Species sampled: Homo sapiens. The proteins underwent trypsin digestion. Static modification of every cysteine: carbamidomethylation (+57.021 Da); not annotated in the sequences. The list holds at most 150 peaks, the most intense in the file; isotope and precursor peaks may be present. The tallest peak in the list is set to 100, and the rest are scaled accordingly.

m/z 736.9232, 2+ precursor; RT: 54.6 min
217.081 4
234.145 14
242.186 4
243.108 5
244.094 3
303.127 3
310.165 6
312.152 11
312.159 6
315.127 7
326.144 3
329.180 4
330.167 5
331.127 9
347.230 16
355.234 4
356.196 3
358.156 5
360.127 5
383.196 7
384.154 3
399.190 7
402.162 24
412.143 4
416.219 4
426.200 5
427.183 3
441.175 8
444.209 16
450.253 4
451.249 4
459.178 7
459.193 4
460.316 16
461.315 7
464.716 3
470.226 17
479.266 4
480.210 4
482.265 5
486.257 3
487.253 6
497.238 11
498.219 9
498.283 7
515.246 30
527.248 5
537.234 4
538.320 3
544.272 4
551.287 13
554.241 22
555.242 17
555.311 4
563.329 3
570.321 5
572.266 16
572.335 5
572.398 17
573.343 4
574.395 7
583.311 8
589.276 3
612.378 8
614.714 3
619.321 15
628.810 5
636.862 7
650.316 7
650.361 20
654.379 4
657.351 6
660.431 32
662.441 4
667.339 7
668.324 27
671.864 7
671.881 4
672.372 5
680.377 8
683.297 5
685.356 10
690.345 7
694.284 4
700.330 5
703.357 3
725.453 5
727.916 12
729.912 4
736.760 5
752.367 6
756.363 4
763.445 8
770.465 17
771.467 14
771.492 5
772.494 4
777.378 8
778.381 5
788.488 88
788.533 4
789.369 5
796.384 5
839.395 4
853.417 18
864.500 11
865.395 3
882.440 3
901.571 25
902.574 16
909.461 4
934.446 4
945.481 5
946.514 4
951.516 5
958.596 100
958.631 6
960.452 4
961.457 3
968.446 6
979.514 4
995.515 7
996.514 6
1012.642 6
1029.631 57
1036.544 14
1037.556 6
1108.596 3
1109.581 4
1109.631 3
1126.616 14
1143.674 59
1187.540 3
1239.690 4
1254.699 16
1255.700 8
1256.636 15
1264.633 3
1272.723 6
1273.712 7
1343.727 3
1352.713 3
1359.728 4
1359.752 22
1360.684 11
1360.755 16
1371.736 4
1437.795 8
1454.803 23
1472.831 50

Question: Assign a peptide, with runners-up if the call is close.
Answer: LSENAGIQSLLLSK (confidence 0.99)

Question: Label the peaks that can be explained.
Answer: y2 at 234.145; y3 at 347.230; y4 at 460.316; y6 at 660.431; y7 at 788.488; y8 at 901.571; y9 at 958.596; y10 at 1029.631; y11 at 1143.674; y11++ at 572.335; y12 at 1272.723; y12++ at 636.862; y13 at 1359.752; y13++ at 680.377; b3 at 330.167; b4 at 444.209; b5 at 515.246; b6 at 572.266; b7 at 685.356; b11 at 1126.616; b12 at 1239.690; y11-H2O++ at 563.329; y12-H2O at 1254.699; y13-NH3++ at 671.864; b3-H2O at 312.152; b4-H2O at 426.200; b4-NH3 at 427.183; b5-H2O at 497.238; b5-NH3 at 498.219; b7-H2O at 667.339; b7-NH3 at 668.324; b8-NH3 at 796.384; b9-H2O at 882.440; b10-H2O at 995.515; b11-H2O at 1108.596; b11-NH3 at 1109.581; a5 at 487.253; a6 at 544.272; p-H2O++ at 727.916; p at 1472.831; SE internal at 217.081; NAG internal at 243.108; EN internal at 244.094; IQS internal at 329.180; SEN internal at 331.127; NAGI internal at 356.196; SENA internal at 402.162; y4 M+1 at 461.315; y13-NH3++ M+1 at 672.372; y8 M+1 at 902.574; b10-H2O M+1 at 996.514; y12-H2O M+1 at 1255.700; y13 M+1 at 1360.755

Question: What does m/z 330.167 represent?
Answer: You are looking at b3 at m/z 330.167, which corresponds to the first 3 residues (LSE), charge 1+.